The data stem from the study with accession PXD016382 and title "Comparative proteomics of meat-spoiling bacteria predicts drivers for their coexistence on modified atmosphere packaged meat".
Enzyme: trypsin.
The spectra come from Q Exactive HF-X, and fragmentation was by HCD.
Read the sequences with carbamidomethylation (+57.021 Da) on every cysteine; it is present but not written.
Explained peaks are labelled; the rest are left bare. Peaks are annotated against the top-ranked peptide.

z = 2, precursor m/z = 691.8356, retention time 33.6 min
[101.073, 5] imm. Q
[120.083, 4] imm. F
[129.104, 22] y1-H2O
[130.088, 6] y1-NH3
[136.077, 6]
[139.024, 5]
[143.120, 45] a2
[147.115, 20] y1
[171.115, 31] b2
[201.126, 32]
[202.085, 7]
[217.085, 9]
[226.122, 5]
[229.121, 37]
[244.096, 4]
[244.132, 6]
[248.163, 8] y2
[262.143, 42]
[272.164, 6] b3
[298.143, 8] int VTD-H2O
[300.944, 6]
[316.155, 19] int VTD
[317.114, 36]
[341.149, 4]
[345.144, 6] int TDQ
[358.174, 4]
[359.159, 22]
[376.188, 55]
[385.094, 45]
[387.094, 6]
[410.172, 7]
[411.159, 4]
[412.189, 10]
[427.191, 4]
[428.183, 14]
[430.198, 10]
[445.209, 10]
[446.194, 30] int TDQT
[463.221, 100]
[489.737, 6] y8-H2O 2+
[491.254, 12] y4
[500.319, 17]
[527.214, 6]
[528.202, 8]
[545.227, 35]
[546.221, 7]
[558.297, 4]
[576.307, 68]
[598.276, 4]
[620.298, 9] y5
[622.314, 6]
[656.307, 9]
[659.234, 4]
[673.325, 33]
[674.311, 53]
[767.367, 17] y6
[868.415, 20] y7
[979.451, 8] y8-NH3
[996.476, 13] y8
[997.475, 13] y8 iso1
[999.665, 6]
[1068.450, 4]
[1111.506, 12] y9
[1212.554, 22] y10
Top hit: AVTDQTFENETK [0.99]
PTMs: none
Formula: C58H91N15O24
Calculated monoisotopic mass: 1381.6361 Da
Error: +14.8 ppm
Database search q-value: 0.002
Cleavage: one end was not made by the enzyme
Order taken from the database: A1-V2, N9-E10